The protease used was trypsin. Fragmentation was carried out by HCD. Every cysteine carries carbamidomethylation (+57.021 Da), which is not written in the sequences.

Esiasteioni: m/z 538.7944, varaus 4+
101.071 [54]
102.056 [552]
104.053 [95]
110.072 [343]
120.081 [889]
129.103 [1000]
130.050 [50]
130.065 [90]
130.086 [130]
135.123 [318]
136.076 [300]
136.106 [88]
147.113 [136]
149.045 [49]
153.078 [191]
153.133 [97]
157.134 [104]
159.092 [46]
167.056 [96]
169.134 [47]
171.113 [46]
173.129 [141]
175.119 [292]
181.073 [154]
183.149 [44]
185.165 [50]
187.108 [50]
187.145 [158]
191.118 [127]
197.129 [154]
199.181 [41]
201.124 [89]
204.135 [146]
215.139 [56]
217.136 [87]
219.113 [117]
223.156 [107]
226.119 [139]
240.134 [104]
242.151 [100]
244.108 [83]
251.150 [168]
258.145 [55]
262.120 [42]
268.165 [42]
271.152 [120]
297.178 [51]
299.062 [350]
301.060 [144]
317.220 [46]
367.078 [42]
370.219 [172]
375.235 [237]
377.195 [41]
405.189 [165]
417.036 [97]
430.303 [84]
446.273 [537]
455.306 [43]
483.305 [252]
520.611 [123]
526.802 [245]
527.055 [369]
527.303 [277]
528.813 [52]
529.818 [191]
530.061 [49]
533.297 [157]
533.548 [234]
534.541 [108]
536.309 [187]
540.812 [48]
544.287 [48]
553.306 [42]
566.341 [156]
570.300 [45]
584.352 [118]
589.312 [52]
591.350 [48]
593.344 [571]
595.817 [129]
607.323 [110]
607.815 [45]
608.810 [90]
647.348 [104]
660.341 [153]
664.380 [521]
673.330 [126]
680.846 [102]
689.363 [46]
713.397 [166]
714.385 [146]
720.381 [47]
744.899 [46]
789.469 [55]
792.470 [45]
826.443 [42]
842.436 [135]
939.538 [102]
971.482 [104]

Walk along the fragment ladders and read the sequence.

In neutral form, the 4+ precursor at m/z 538.7944 has a mass of 2151.148 Da.

For the y series, read from the C-terminus and start from water plus a proton (19.018):
y1 175.119: +156.101 = R
y3 375.235: +200.116 = maybe L/I + S, or T + V; order not shown
y4 446.273: +71.038 = A
y5 593.344: +147.071 = F
y6 664.380: +71.036 = A
y7 792.470: +128.090 = K
y8 939.538: +147.068 = F
Intact peptide (MH+) less the final y ion: 1212.62 = unidentified residues

b ladder as read from the N-terminus, with a proton (1.007) as the base:
b2 271.152: +270.145 = maybe N + R; order not shown
b3 370.219: +99.067 = V
b4 483.305: +113.086 = L/I
b5 584.352: +101.047 = T
b6 713.397: +129.045 = E
b7 842.436: +129.039 = E
b8 971.482: +129.046 = E

From b 971.482, y 939.538 and the neutral mass: 242.14 = maybe E + L/I, or K + N; order not shown

What the steps support is (270.145 Da)VLTEEE(242.14 Da)FKAFA(200.116 Da)R; they leave the rest open. Leu and Ile weigh the same, so both are written L.

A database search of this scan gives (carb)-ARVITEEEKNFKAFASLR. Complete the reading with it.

- (carb)-AR: calculated 270.144, observed 270.145
- KN: calculated 242.138, observed 242.14
- SL: calculated 200.116, observed 200.116
Whole peptide: calculated 2151.144 Da, measured 2151.148.

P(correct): 99%
Interpreted peaks:
175.119: y1
375.235: y3
446.273: y4
593.344: y5
297.178: y5++
664.380: y6
792.470: y7
939.538: y8
527.303: y9++
591.350: y10++
720.381: y12++
271.152: b2
370.219: b3
483.305: b4
242.151: b4++
584.352: b5
713.397: b6
842.436: b7
971.482: b8
607.323: b10++
680.846: b11++
744.899: b12++
520.611: b13+++
647.348: y6-NH3
566.341: b5-H2O
455.306: a4
534.541: precursor-NH3++++
102.056: immonium E
120.081: immonium F